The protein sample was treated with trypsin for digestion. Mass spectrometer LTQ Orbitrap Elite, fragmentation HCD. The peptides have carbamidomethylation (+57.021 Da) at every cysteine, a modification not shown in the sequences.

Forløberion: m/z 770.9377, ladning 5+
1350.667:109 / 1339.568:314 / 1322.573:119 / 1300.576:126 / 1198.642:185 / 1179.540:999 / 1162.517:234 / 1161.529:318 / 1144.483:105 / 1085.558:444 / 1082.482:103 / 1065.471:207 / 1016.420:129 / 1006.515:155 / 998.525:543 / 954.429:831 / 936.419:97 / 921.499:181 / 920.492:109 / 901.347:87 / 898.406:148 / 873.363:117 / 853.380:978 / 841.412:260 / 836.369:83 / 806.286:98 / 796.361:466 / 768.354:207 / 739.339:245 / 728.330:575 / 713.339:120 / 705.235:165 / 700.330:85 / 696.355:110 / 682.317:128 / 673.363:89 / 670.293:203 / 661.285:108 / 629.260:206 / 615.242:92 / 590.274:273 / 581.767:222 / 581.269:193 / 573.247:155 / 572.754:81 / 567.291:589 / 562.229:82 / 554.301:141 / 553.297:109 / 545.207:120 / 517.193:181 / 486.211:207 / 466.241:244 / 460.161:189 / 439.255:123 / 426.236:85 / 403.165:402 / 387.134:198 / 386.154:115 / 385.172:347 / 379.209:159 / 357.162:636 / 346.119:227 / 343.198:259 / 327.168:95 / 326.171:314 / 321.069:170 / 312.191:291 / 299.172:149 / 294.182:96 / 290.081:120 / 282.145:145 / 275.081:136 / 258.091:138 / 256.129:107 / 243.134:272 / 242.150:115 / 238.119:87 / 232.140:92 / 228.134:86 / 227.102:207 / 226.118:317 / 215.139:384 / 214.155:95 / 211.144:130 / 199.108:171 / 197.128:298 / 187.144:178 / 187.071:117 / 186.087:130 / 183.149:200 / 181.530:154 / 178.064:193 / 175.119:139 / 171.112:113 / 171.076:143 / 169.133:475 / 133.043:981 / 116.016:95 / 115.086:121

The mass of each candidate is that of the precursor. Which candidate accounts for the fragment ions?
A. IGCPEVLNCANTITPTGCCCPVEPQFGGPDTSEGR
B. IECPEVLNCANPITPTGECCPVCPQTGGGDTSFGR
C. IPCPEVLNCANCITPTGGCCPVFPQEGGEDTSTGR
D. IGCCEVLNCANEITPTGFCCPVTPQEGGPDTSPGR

Option B.

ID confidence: very strong
Peak labels: y1 (175.119) | y2 (232.140) | y3 (379.209) | y4 (466.241) | y5 (567.291) | y6 (682.317) | y7 (739.339) | y8 (796.361) | y9 (853.380) | y10 (954.429) | y11 (1082.482) | y12 (1179.540) | y12(2+) (590.274) | y13 (1339.568) | y13(2+) (670.293) | y15(2+) (768.354) | b2 (243.134) | b3 (403.165) | b5 (629.260) | b6 (728.330) | b7 (841.412) | b11 (1300.576) | y10-H2O (936.419) | y11-NH3 (1065.471) | y12-H2O (1161.529) | y12-NH3 (1162.517) | y12-H2O(2+) (581.269) | y12-NH3(2+) (581.767) | y13-H2O(2+) (661.285) | a2 (215.139) | a6 (700.330) | int PV-CO (169.133) | int TP-CO (171.112) | int PI-CO (183.149) | int AN (186.087) | int GE (187.071) | int PV (197.128) | int TP (199.108) | int PI (211.144) | int PQ (226.118) | int PE (227.102) | int LN (228.134) | int PTG-H2O (238.119) | int PTG (256.129) | int CP (258.091) | int NC (275.081) | int EC (290.081) | int PIT-H2O (294.182) | int PIT (312.191) | int CC (321.069) | int PEV (326.171) | int PQT (327.168) | int NCA (346.119) | int CPV (357.162) | int PTGE (385.172) | int ECP (387.134) | int NPIT (426.236) | int PEVL (439.255) | int NCAN (460.161) | int CCPV (517.193) | int PTGEC (545.207) | int PEVLN (553.297) | int PTGECC (705.235) | immonium C(cam) (133.043)
Likely interfering peptide: TLQISPLDNGDLVR (2+), giving b3 (343.198) | y6 (673.363) | y9 (998.525) | y10 (1085.558) | y11 (1198.642)